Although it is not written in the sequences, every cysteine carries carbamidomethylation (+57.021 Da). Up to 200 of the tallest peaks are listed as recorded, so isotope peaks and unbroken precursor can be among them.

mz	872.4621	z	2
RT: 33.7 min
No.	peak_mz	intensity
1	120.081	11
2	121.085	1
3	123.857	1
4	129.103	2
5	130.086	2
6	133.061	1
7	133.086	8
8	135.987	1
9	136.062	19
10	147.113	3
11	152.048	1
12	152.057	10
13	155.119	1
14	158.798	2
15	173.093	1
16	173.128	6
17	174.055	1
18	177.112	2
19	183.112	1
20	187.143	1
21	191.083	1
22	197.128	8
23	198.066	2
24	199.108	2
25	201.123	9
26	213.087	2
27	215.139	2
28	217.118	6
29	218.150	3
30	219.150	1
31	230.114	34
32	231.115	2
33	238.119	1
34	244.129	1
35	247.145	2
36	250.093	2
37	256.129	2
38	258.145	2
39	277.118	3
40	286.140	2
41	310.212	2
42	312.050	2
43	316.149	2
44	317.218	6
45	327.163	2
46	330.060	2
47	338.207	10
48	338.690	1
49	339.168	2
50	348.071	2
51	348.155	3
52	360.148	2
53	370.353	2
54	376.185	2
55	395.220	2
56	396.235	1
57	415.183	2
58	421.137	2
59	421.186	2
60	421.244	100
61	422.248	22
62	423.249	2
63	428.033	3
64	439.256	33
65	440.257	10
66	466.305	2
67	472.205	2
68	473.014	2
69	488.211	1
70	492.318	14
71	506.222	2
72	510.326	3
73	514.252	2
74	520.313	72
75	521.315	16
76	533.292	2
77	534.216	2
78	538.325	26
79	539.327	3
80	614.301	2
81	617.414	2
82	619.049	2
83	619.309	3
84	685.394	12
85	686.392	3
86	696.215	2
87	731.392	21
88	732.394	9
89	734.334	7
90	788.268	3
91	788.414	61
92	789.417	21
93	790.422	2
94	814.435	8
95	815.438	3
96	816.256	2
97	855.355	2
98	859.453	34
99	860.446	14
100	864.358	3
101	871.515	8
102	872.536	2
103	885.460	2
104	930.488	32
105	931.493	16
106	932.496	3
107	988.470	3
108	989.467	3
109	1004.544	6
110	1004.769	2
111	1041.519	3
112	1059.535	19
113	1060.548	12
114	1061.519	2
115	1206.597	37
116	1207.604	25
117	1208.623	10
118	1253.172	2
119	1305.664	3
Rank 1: [-17.0265]-QLLTVFEAAGPTSEVAK
Confidence: very strong
PTMs: cyclisation to pyroglutamate on the N-terminus; Chemical formula: C79H126N18O26; Theoretical neutral mass: 1742.9091 Da; Mass error: +0.3 ppm; Explained intensity: 75%; Source protein: Thioredoxin (CCNA_00109, A0A0H3C5Z7); Residues: 271-287; Neutral mass: 1742.910 Da
Fragment assignments:
| m/z | ion |
|---|---|
| 421.24 | b4-H2O |
| 520.31 | b5-H2O |
| 788.41 | y8 |
| 1206.60 | y12 |
| 859.45 | y9 |
| 439.26 | b4 |
| 930.49 | y10 |
| 538.33 | b5 |
| 1207.60 | y12 iso1 |
| 422.25 | b4-H2O iso1 |
| 731.39 | y7 |
| 789.42 | y8 iso1 |
| 1059.54 | y11 |
| 521.32 | b5-H2O iso1 |
| 931.49 | y10 iso1 |
| 685.39 | b6 |
| 1060.55 | y11 iso1 |
| 120.08 | imm F |
| 338.21 | b3 |
| 440.26 | b4 iso1 |
| 732.39 | y7 iso1 |
| 201.12 | y2-NH3 |
| 814.44 | b7 |
| 197.13 | a2 |
| 317.22 | y3 |
| 147.11 | y1 |
| 932.50 | y10 iso2 |
| 348.16 | internal FEA |
| 277.12 | internal FE |
| 539.33 | b5 iso1 |
| 1305.66 | y13 |
| 686.39 | b6 iso1 |
| 218.15 | y2 |
| 815.44 | b7 iso1 |
| 1041.52 | y11-H2O |
| 510.33 | a5 |
| 376.19 | internal VFE |
| 215.14 | internal LT |
| 514.25 | internal PTSEV |
| 423.25 | b4-H2O iso2 |
| 790.42 | y8 iso2 |
| 533.29 | y5 |
| 415.18 | internal PTSE |
| 129.10 | y1-H2O |
| 316.15 | internal SEV |
| 130.09 | y1-NH3 |
| 247.15 | internal VF |
| 199.11 | internal PT |
| 256.13 | internal GPT |
| 310.21 | a3 |
| 286.14 | internal PTS |
| 238.12 | internal GPT-H2O |
| 219.15 | internal VF-CO |
| 187.14 | internal LT-CO |
| 121.09 | imm F iso1 |

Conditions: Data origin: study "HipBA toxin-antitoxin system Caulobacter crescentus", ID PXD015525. The sample originates from Caulobacter vibrioides NA1000. The sample: strain: NA1000; material: cells; genotype: wild type; time: exponential phase; medium: PYE; extract: SCX fraction, IMAC phosphopeptide enrichment. For digestion, trypsin was used. Instrument: Q Exactive, HCD.